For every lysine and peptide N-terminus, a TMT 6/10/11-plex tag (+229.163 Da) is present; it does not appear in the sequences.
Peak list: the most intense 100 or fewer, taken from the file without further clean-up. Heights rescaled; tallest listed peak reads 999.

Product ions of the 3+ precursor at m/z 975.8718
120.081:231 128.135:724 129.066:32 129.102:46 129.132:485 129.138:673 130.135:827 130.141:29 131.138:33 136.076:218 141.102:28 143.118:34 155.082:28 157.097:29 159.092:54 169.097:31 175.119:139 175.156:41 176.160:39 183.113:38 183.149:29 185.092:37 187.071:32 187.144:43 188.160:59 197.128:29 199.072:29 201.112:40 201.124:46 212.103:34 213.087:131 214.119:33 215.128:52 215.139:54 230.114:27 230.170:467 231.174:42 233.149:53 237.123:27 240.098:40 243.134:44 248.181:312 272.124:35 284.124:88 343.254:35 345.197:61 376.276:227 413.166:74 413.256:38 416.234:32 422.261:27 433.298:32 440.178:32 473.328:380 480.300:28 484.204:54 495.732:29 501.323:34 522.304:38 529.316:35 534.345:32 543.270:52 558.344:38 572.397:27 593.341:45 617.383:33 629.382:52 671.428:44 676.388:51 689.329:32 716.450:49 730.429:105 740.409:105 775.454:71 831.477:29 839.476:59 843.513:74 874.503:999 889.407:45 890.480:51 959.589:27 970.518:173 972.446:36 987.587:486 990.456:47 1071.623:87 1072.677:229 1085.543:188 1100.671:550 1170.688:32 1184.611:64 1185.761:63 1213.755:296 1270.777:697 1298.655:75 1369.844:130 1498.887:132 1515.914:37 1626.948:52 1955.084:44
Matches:
1) DKGDLLLGVEQNVDMVFASFIR via the M+1 peak (confidence 0.99)
Chemical formula: C126[13C]8H216N30[15N]2O38S; Monoisotopic mass: 2923.5883 Da; Share of listed intensity explained: 69%; Bond coverage: 17 of 21; From protein: Pyruvate kinase (A0A289YCF0); Protein positions: 216-237; Residues the ladder does not order: K2-D4, S19-I21
Peaks accounted for: 874.503 is b4+ | 130.135 is reporter | 128.135 is reporter | 1270.777 is b8+ | 129.138 is reporter | 1100.671 is b6+ | 987.587 is b5+ | 129.132 is reporter | 230.170 is intact tag | 1213.755 is b7+ | 120.081 is imm F | 1072.677 is a6+ | 1085.543 is y9+ | 970.518 is y8+ | 175.119 is y1+ | 1498.887 is b10+ | 1369.844 is b9+ | 740.409 is y6+ | 1298.655 is y11+ | 1184.611 is y10+ | 1185.761 is a7+ | 345.197 is b1+ | 839.476 is y7+ | 1626.948 is b11+ | 543.270 is y9++ | 129.102 is int GV-CO | 593.341 is y5+ | 1955.084 is b14+ | 231.174 is intact tag 13C | 522.304 is y4+ | 214.119 is int NV | 131.138 is reporter | 130.141 is reporter | 157.097 is int GV | 959.589 is a5+

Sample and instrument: Conditions of this sample: organism: Eulimnogammarus verrucosus; material: whole body; mixed conditions: heat shock (24.6 °C, 24 h), control 6 °C before and after exposition, pooled reference. Digested with trypsin. For these measurements the instrument was Q Exactive. Fragment peaks have been charge-reduced to 1+ wherever their charge could be determined.